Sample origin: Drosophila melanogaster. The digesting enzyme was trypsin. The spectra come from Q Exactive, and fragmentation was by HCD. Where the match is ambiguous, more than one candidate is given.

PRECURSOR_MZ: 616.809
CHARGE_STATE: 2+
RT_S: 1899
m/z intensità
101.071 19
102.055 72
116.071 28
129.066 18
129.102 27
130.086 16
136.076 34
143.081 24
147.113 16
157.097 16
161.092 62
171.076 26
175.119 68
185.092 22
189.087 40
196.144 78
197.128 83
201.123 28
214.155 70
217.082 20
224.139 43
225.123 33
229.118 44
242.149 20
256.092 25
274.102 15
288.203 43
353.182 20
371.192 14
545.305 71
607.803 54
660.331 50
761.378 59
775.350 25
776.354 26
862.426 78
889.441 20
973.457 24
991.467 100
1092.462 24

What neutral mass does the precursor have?
Neutral mass = 2 × (m/z − 1.00728) = 1231.603 Da.

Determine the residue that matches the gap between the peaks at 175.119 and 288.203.
gap=113.084; residue=leucine or isoleucine (L/I); residue mass=113.084

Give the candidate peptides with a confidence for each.
1) QLETTDQELR, almost certain, 99%

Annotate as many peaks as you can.
* 991.467 = y8
* 862.426 = y7
* 102.055 = immonium E
* 545.305 = y4
* 214.155 = a2
* 175.119 = y1
* 761.378 = y6
* 607.803 = precursor-H2O²⁺
* 660.331 = y5
* 288.203 = y2
* 224.139 = b2-H2O
* 189.087 = TD-CO internal
* 225.123 = b2-NH3
* 973.457 = y8-H2O
* 242.149 = b2
* 217.082 = TD internal
* 353.182 = b3-H2O
* 101.071 = a1
* 371.192 = b3

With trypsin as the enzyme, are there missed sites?
None.

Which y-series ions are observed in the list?
y1, y2, y4, y5, y6, y7 and y8.

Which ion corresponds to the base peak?
The peak at m/z 991.467 is the ion y8, which here means the last 8 residues (ETTDQELR), charge 1+.